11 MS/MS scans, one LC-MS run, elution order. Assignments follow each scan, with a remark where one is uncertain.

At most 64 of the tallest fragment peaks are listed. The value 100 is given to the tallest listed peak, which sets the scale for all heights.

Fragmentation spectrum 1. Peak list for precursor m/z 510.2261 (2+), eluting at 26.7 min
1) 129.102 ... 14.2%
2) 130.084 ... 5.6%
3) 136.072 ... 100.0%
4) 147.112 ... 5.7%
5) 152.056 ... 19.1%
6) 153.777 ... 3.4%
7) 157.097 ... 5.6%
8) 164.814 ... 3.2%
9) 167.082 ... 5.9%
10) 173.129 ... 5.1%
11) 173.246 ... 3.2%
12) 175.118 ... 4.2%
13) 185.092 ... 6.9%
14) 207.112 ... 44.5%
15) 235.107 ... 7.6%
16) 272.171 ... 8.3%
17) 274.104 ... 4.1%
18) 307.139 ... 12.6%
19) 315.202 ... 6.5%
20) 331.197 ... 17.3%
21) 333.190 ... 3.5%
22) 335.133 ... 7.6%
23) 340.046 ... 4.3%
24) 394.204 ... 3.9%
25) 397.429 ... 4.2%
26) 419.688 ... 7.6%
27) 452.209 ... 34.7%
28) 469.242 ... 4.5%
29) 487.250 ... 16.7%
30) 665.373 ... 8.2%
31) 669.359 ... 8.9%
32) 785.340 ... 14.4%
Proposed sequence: YATVSS(+79.97)PSK, probability 65%; or YATVS(+79.97)SPSK, probability 25%
Fragment ions, assuming the first: y1 147.112 | y3 331.197 | y7 785.340 | b2 235.107 | y1-H2O 129.102 | y1-NH3 130.084 | y5-H3PO4 487.250 | y8-H2O 2+ 419.688 | a2 207.112

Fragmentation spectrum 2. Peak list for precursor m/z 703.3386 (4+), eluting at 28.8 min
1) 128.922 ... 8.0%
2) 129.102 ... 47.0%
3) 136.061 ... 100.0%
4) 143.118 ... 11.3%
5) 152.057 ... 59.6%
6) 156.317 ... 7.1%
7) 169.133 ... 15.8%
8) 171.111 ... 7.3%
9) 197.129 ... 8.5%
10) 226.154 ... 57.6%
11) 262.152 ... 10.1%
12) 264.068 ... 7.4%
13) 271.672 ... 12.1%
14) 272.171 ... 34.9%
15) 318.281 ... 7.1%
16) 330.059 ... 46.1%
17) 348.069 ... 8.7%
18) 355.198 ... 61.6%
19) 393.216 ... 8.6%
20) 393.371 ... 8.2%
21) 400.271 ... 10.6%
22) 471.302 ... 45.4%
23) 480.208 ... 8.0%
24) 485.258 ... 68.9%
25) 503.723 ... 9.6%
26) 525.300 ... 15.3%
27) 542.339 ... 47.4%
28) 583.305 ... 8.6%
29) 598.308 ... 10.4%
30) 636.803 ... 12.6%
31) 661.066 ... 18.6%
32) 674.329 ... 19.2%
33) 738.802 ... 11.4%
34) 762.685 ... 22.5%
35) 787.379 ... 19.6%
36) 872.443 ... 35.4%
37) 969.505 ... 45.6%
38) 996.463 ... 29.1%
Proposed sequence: VAPKEPVEETDRPS(+79.97)PEPSNEAAKPR, probability 70%; or VAPKEPVEET(+79.97)DRPSPEPSNEAAKPR, probability 20%
Fragment ions, assuming the first: y2 272.171 | y3 400.271 | y4 471.302 | y5 542.339 | y5 2+ 271.672 | y7 2+ 393.216 | y8 872.443 | y9 969.505 | y9 2+ 485.258 | y11 2+ 598.308 | y20 3+ 762.685 | b2 171.111 | b5 525.300 | y18-H3PO4 2+ 996.463 | a2 143.118 | int(PV-CO) 169.133 | int(PV) 197.129 | int(PK) 226.154 | int(PKE) 355.198

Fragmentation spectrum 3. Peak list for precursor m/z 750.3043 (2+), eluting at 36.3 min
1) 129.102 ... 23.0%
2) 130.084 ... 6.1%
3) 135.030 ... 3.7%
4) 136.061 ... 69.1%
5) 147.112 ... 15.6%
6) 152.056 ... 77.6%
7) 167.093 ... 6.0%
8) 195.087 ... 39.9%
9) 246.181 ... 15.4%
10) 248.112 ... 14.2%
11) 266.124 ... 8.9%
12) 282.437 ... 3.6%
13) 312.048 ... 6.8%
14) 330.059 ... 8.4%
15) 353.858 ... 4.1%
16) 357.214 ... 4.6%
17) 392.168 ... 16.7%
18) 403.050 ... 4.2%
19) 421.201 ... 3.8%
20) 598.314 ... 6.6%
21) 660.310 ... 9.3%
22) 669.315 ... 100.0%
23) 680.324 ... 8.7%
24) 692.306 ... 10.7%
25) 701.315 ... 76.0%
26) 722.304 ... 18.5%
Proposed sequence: HGAGS(+79.97)GC(+57.02)LGTM(+15.99)EVK, probability 85%
Bonds covered: 5 of 13; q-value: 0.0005; Order not fixed by the main ion series: H1-G2, G4-L8, G9-E12
Fragment ions: y1 147.112 | y2 246.181 | y6 680.324 | b2 195.087 | b3 266.124 | y1-H2O 129.102 | y1-NH3 130.084 | y3-H2O 357.214 | b3-H2O 248.112 | b5-H3PO4 392.168 | b8-H3PO4 722.304 | a2 167.093 | parent-H3PO4 2+ 701.315

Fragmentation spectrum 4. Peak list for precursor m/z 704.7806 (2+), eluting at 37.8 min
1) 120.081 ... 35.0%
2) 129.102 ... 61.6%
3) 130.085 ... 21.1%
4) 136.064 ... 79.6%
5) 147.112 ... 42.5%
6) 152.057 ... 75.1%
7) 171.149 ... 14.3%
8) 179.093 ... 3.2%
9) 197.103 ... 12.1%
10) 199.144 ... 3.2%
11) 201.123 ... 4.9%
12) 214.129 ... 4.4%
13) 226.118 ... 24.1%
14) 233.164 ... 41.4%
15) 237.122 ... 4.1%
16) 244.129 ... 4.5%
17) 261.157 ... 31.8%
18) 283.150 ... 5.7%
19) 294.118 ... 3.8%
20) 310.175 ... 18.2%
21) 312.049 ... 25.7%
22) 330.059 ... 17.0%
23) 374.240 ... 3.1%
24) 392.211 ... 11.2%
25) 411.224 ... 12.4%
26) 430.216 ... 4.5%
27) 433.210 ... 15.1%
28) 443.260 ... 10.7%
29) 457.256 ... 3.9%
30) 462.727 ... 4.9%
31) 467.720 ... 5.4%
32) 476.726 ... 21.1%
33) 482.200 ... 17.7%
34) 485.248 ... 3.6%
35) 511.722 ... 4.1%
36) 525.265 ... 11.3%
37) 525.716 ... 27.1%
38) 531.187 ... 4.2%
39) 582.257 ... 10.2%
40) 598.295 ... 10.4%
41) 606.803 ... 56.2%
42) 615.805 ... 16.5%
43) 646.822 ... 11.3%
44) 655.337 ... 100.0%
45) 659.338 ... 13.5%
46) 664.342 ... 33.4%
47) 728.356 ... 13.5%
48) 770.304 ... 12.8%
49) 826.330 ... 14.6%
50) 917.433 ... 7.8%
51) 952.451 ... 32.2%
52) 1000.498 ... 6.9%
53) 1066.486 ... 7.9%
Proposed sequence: FLSHS(+79.97)TDS(+79.97)LNK, probability 80%; or FLSHS(+79.97)T(+79.97)DSLNK, probability 15%
Fragment ions, assuming the first: y1 147.112 | y3 374.240 | y8 2+ 531.187 | b2 261.157 | b4 485.248 | y1-H2O 129.102 | y1-NH3 130.085 | y2-NH3 244.129 | y4-H3PO4 443.260 | y6-H3PO4 659.338 | y7-H3PO4 826.330 | y8-H3PO4 2+ 482.200 | y10-H3PO4 2+ 582.257 | b9-H3PO4 2+ 525.716 | a2 233.164 | a4 457.256 | immonium F 120.081

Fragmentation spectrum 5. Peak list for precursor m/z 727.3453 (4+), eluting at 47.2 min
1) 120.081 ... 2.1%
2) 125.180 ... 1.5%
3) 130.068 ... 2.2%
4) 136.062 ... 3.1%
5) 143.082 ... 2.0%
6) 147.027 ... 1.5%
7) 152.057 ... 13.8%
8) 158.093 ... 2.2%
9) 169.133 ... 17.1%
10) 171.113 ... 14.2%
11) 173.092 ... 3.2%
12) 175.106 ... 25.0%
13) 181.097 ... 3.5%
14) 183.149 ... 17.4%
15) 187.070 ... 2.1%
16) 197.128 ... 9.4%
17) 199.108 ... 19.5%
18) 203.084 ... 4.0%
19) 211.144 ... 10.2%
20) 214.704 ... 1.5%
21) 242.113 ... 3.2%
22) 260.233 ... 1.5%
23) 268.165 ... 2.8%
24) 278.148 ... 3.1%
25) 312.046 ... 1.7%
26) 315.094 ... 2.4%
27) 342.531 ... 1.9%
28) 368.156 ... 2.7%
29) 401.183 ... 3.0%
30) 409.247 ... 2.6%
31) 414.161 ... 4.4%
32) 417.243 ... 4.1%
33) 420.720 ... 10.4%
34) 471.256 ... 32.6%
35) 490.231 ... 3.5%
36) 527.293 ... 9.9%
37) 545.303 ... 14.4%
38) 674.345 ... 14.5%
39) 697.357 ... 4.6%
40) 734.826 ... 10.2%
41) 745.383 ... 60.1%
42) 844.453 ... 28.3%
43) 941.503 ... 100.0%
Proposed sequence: MAPTPIPTRS(+79.97)PSDSSTASTPVAEQIER, probability 35%; or MAPTPIPTRSPSDSS(+79.97)TASTPVAEQIER, probability 10%; or MAPTPIPTRSPSDS(+79.97)STASTPVAEQIER, probability 10%; or MAPTPIPTRSPSDSST(+79.97)ASTPVAEQIER, probability 10%
Fragment ions, assuming the first: y3 417.243 | y4 545.303 | y5 674.345 | y6 745.383 | y7 844.453 | y8 941.503 | y8 2+ 471.256 | b2 203.084 | b4 401.183 | y1-NH3 158.093 | y4-H2O 527.293 | int(PV-CO) 169.133 | int(VA) 171.113 | int(TA) 173.092 | int(PT-H2O) 181.097 | int(PI-CO) 183.149 | int(PV) 197.128 | int(PT) 199.108 | int(PI) 211.144 | int(PVA) 268.165

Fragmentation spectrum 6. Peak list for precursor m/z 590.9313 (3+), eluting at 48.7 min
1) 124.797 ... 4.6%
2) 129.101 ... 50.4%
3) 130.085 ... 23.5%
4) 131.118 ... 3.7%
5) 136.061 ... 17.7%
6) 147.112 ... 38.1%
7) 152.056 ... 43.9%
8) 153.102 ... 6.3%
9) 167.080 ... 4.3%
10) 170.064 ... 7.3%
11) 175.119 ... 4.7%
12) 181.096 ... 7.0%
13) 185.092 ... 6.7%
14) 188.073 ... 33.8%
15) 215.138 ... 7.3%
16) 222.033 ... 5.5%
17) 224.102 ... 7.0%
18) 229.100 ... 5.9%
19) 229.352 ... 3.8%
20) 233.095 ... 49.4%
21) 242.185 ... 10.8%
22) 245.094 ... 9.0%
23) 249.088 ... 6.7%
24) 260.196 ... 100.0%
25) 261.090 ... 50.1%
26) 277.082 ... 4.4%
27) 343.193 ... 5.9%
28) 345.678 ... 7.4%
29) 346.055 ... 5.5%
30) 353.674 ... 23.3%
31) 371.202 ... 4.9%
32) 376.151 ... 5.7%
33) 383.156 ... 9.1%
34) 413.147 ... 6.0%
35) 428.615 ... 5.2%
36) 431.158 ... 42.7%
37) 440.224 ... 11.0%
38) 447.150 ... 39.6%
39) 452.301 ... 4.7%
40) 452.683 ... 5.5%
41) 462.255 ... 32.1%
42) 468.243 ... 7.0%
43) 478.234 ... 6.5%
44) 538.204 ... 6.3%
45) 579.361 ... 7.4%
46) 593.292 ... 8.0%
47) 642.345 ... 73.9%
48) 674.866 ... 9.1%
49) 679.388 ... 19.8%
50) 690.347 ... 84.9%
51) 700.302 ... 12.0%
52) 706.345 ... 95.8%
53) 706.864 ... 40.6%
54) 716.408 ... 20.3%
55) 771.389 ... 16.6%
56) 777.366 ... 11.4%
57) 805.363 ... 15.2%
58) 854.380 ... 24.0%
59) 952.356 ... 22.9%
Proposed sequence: MEVDRS(+79.97)PGLPM(+15.99)SDLK, probability 99%
Bonds covered: 6 of 14; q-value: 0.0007; Order not fixed by the main ion series: M1-E2, V3-G8, P10-M11, S12-D13
Fragment ions: y1 147.112 | y2 260.196 | y4 462.255 | y6 706.345 | y6 2+ 353.674 | b2 261.090 | b8 952.356 | y1-H2O 129.101 | y1-NH3 130.085 | y2-H2O 242.185 | y6-CH4SO 642.345 | y13-H3PO4 2+ 706.864 | y14-H3PO4 2+ 771.389 | b6-H3PO4 700.302 | b8-H3PO4 854.380 | a2 233.095 | int(PM(+15.99)) 245.094 | int(VDR) 371.202 | int(PM(+15.99)SD) 447.150 | int(VDRS(+79.97)) 538.204

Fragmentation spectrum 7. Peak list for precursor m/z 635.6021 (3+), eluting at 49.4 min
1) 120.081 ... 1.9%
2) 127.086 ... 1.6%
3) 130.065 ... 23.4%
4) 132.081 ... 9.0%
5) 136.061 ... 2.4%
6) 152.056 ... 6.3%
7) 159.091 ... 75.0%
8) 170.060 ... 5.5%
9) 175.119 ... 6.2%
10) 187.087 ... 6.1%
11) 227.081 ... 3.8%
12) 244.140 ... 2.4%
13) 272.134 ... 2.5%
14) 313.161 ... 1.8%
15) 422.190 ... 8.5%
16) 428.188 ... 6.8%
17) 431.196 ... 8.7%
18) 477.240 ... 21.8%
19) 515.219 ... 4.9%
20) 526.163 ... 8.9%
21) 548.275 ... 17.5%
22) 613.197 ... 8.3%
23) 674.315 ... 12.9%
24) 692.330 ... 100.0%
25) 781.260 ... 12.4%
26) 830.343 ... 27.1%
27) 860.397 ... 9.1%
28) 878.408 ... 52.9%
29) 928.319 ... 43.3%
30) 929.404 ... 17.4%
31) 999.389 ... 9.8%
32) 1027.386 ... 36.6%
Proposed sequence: RSS(+79.97)DSWEVWGSASTNR, probability 85%; or RS(+79.97)SDSWEVWGSASTNR, probability 15%
Bonds covered: 9 of 15; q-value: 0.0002; Order not fixed by the main ion series: R1-S2, S3-D4, W6-E7, G10-S11, S13-N15
Fragment ions, assuming the first: y1 175.119 | y4 477.240 | y5 548.275 | y7 692.330 | y8 878.408 | b2 244.140 | b4 526.163 | b5 613.197 | b7 928.319 | b8 1027.386 | y2-NH3 272.134 | y7-H2O 674.315 | y8-H2O 860.397 | y8-NH3 2+ 431.196 | b3-H3PO4 313.161 | b4-H3PO4 428.188 | b5-H3PO4 515.219 | b6-H2O 781.260 | b7-H3PO4 830.343 | b8-H3PO4 929.404 | a8 999.389 | immonium W 159.091

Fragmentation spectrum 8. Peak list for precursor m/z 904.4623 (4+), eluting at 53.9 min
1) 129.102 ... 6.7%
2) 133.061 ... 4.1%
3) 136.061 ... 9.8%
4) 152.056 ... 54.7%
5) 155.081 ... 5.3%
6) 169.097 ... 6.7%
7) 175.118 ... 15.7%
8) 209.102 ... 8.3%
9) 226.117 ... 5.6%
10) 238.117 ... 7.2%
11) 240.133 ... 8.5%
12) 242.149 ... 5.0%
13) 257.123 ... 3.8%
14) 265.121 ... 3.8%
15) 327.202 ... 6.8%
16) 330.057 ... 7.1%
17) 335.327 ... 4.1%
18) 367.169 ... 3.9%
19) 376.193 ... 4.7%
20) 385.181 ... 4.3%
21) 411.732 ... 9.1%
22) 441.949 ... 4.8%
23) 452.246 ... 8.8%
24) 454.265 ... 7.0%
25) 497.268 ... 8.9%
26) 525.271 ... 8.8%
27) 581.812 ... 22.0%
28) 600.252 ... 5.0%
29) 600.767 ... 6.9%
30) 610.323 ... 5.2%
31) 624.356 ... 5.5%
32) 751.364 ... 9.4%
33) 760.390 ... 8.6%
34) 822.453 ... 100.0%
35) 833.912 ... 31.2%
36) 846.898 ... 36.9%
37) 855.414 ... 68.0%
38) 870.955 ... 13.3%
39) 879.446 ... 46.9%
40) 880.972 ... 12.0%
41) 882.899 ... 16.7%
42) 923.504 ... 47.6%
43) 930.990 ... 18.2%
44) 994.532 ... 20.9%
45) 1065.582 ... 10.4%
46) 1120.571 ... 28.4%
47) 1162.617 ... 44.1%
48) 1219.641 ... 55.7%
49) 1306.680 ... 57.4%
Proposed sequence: AHSSPASLQLGAVS(+79.97)PGTLTPTGVVSGPAATPTAQHLR, probability 75%; or AHSSPASLQLGAVSPGT(+79.97)LTPTGVVSGPAATPTAQHLR, probability 5%
Fragment ions, assuming the first: y1 175.118 | y5 624.356 | y7 822.453 | y7 2+ 411.732 | y8 923.504 | y9 994.532 | y10 1065.582 | y11 1162.617 | y11 2+ 581.812 | y13 1306.680 | y19 2+ 930.990 | b2 209.102 | b8 751.364 | b8 2+ 376.193 | b11 2+ 525.271 | b12 1120.571 | b13 1219.641 | b13 2+ 610.323 | int(PG) 155.081 | int(PA) 169.097 | int(GPA) 226.117 | int(PAA) 240.133 | int(LQ) 242.149 | int(PTGVV) 454.265 | int(PASLQ) 497.268

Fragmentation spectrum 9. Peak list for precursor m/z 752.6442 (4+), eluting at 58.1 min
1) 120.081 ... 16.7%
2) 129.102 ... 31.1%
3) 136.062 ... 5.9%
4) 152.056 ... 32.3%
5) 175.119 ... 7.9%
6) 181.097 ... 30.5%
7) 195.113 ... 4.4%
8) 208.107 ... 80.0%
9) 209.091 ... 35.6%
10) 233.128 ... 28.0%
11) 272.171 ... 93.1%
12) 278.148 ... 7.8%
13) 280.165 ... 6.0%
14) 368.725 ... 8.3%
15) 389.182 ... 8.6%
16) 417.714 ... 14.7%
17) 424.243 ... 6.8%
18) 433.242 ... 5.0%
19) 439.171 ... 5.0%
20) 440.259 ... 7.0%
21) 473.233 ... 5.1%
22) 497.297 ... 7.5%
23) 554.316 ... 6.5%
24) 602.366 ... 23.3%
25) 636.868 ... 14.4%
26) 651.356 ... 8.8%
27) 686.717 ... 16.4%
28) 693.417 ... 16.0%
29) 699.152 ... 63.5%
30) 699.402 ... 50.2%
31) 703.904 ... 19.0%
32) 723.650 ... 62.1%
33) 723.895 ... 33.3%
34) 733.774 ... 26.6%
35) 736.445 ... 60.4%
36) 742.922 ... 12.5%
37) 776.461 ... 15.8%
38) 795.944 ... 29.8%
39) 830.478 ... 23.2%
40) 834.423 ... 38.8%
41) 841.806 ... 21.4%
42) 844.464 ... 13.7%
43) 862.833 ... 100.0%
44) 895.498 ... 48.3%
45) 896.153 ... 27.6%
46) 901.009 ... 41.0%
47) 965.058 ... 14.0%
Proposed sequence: QPPYQLRPSLFVLS(+79.97)PIKEPAKVS(+79.97)PR, probability 65%; or QPPYQLRPS(+79.97)LFVLSPIKEPAKVS(+79.97)PR, probability 20%; or QPPY(+79.97)QLRPSLFVLSPIKEPAKVS(+79.97)PR, probability 5%
Fragment ions, assuming the first: y1 175.119 | y2 272.171 | y3 439.171 | y7 834.423 | y7 2+ 417.714 | y11 2+ 651.356 | y4-H3PO4 440.259 | y7-H3PO4 736.445 | y7-H3PO4 2+ 368.725 | y8-H2O 2+ 473.233 | y9-H3PO4 2+ 497.297 | y11-H3PO4 2+ 602.366 | b2-H2O 208.107 | b2-NH3 209.091 | b7-H2O 2+ 433.242 | int(PYQ) 389.182 | immonium F 120.081

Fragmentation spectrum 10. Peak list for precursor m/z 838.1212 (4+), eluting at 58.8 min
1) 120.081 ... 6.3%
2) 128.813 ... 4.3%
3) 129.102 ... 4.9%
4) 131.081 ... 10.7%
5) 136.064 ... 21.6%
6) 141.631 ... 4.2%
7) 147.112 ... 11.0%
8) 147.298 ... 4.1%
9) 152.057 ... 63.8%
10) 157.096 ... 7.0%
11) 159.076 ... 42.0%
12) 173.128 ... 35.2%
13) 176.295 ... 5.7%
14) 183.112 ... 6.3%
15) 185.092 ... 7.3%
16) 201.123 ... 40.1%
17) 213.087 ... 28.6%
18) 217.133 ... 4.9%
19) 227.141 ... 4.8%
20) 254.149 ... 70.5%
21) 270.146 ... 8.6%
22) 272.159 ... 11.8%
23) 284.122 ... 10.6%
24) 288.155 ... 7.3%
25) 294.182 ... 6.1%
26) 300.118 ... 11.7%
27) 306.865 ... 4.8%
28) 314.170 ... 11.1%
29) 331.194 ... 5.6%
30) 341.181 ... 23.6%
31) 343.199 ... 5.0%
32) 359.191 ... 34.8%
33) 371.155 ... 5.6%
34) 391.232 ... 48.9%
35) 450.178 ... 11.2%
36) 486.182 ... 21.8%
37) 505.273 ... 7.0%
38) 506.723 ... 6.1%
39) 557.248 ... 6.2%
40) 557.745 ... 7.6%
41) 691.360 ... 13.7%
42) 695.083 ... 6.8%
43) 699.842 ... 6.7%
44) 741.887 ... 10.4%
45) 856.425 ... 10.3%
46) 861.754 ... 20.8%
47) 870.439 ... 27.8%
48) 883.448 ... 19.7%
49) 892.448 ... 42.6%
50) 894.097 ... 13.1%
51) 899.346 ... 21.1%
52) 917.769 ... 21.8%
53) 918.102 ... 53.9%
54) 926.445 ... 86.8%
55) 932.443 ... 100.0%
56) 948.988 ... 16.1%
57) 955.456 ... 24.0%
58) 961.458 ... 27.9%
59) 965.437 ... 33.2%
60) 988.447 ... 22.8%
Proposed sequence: unknown

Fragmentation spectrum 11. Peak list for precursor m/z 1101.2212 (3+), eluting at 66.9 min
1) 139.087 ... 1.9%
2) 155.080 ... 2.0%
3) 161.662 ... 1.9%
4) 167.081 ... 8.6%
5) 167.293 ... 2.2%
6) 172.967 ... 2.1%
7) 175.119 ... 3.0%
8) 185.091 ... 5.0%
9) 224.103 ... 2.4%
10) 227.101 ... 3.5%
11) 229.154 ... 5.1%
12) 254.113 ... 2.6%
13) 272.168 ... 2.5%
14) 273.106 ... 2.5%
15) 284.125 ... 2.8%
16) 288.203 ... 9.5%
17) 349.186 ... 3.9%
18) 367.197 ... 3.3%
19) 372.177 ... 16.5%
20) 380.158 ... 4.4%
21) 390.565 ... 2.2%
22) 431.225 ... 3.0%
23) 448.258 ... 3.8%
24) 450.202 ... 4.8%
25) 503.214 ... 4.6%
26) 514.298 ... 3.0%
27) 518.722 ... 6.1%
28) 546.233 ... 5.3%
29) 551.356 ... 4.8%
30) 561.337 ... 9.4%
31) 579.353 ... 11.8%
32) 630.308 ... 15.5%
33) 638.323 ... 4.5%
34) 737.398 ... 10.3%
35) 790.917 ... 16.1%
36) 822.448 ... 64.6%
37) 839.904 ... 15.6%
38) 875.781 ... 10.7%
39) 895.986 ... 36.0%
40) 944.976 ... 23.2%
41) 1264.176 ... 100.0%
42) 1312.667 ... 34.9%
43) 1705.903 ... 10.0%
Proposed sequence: VLS(+79.97)PSLPGAGGAGGLVPLPGAPGGRPS(+79.97)PPNPELR, probability 60%
Fragment ions: y1 175.119 | y2 288.203 | y4 514.298 | y7 822.448 | y16 2+ 839.904 | y18 2+ 944.976 | b3 380.158 | y16-H3PO4 2+ 790.917 | y18-H3PO4 2+ 895.986 | y28-H3PO4 2+ 1264.176 | b5-H2O 546.233 | b6-H3PO4 579.353 | int(PG) 155.080 | int(PS-H2O) 167.081 | int(PS) 185.091 | int(PE) 227.101

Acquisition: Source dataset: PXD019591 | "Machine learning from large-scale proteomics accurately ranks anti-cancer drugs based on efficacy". The biological material was derived from Homo sapiens. Experimental condition: material: cancer cell line. Proteins were cut into peptides with trypsin. Acquisition was done on Q Exactive Plus.